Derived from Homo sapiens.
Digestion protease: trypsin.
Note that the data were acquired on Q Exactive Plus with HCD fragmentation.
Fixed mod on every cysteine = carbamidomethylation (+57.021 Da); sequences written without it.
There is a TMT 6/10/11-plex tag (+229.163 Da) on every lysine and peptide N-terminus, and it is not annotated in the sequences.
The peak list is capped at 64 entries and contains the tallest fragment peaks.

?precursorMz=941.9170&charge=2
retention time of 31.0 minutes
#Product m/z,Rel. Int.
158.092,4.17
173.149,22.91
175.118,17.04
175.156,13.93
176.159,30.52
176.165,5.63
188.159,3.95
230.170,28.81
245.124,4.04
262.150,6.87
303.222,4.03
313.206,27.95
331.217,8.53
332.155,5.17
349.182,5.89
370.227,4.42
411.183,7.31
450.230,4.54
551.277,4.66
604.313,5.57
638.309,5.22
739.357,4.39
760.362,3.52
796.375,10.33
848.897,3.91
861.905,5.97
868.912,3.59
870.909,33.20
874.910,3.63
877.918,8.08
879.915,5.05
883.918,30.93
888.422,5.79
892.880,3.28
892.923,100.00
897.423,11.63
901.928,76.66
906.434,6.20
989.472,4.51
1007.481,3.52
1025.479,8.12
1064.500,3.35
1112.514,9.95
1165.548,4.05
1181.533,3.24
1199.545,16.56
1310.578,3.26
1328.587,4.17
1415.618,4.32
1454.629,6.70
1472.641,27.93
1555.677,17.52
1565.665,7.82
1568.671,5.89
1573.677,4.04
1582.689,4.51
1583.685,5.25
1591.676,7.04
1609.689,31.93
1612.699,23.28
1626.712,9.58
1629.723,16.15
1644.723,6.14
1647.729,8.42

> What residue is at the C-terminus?
Arginine, R.

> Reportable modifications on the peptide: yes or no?
Yes, list phosphorylation on T1.

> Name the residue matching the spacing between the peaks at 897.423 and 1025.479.
Measured gap 128.056 versus residue mass 128.059: a match to glutamine (Q).

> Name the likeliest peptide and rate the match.
T[Phospho]GSESSQTGTSTTSSR, almost certain

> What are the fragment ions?
158.092 [y1-NH3+]; 175.118 [y1+]; 230.170 [intact tag]; 245.124 [y2-NH3+]; 262.150 [y2+]; 332.155 [y3-NH3+]; 349.182 [y3+]; 370.227 [b2-H3PO4+]; 411.183 [b1+]; 450.230 [y4+]; 551.277 [y5+]; 638.309 [y6+]; 739.357 [y7+]; 760.362 [b6-H3PO4+]; 796.375 [y8+]; 888.422 [b7-H3PO4+]; 892.923 [precursor-H3PO4++]; 897.423 [y9+]; 989.472 [b8-H3PO4+]; 1025.479 [y10+]; 1112.514 [y11+]; 1181.533 [y12-H2O+]; 1199.545 [y12+]; 1310.578 [y13-H2O+]; 1328.587 [y13+]; 1415.618 [y14+]; 1454.629 [y15-H2O+]; 1472.641 [y15+]

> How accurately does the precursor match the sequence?
Taking 941.9151 as the calculated m/z, the error equals +2.0 ppm.

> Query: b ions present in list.
b1.

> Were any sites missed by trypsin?
No site was missed.